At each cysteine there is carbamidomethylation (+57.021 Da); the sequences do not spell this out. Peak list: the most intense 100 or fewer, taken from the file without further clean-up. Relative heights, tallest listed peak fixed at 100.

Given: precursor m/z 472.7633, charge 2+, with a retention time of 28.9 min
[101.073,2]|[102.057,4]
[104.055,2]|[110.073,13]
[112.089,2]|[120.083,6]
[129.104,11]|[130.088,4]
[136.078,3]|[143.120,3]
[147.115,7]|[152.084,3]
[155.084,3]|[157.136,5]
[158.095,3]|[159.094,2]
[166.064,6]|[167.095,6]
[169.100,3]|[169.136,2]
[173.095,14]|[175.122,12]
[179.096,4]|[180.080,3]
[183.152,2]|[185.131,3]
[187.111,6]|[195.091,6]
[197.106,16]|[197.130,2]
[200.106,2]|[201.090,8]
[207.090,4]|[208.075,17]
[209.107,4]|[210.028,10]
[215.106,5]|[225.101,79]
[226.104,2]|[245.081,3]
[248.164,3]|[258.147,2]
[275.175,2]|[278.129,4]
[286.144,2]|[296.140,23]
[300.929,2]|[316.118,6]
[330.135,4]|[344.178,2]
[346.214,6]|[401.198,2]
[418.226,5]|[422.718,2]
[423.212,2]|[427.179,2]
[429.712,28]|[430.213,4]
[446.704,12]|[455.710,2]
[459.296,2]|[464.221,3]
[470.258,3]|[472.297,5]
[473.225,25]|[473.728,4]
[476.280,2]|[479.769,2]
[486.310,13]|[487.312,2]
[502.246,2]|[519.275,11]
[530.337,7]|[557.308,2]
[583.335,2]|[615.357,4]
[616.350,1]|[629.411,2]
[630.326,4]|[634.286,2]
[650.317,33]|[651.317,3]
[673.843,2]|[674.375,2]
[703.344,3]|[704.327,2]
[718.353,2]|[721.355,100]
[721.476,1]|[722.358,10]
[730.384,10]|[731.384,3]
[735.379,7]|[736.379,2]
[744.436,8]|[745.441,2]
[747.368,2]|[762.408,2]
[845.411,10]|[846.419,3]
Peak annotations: 147.115 y1 +K | 275.175 y2 +Q | 346.214 y3 +A | 459.296 y4 +I | 530.337 y5 +A | 629.411 y6 +V | 744.436 y7 +D | 201.090 b2 +AE | 316.118 b3 +D | 129.104 y1-H2O | 130.088 y1-NH3 | 258.147 y2-NH3 | 173.095 a2 | 101.073 imm(Q) | 102.057 imm(E) | 745.441 y7 isotope
Assignment: AEDVAIAQK, probability 0.90
PTMs: none | Chemical formula: C40H69N11O15 | Share of listed intensity explained: 12% | Backbone bonds with an ion: 7 of 8 | Observed mass: 943.512 Da
Probable second peptide in the scan: SHAMTGWR (2+, m/z 473.23): 175.122 y1 | 225.101 b2 | 296.140 b3 | 418.226 y3 | 427.179 b4 | 519.275 y4 | 650.317 y5 | 721.355 y6

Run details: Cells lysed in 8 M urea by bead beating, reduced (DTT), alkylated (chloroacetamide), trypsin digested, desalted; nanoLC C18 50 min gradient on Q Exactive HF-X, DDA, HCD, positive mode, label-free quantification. The sample: material: bacterial cells; medium: meat simulation medium; time: exponential growth phase. The protease used was trypsin. Fragmentation was carried out by HCD, with Q Exactive HF-X as the instrument.